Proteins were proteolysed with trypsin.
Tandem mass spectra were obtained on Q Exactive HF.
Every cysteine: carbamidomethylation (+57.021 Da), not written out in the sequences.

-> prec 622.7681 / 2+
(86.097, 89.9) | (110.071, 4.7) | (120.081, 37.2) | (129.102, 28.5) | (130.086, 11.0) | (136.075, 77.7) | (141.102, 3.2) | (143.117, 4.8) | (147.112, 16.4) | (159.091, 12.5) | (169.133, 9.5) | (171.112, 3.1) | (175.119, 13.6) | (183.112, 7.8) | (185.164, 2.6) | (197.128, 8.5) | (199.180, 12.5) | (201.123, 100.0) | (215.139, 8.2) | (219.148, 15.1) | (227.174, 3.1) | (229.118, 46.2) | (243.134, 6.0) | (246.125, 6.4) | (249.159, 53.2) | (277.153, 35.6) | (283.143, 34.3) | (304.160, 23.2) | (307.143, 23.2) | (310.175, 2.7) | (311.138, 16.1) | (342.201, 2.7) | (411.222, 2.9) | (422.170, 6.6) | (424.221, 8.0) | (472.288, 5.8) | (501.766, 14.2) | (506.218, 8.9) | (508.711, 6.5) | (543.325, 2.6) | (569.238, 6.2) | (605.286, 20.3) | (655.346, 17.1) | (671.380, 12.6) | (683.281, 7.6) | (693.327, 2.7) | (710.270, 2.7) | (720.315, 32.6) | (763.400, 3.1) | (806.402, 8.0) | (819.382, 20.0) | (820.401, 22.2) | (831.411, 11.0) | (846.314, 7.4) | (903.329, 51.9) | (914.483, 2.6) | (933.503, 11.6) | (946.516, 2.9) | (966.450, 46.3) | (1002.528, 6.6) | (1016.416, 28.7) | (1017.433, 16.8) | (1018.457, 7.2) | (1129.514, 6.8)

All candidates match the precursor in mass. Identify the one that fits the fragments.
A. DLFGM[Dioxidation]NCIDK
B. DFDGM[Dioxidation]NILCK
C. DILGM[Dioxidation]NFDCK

Answer: C

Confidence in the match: probable
Assignments:
86.097 imm(L/I)
120.081 imm(F)
129.102 y1-18
130.086 y1-17
147.112 y1
201.123 a2
229.118 b2
307.143 y2
342.201 b3
422.170 y3
508.711 y8(2+)
569.238 y4
683.281 y5
846.314 y6
903.329 y7
1016.416 y8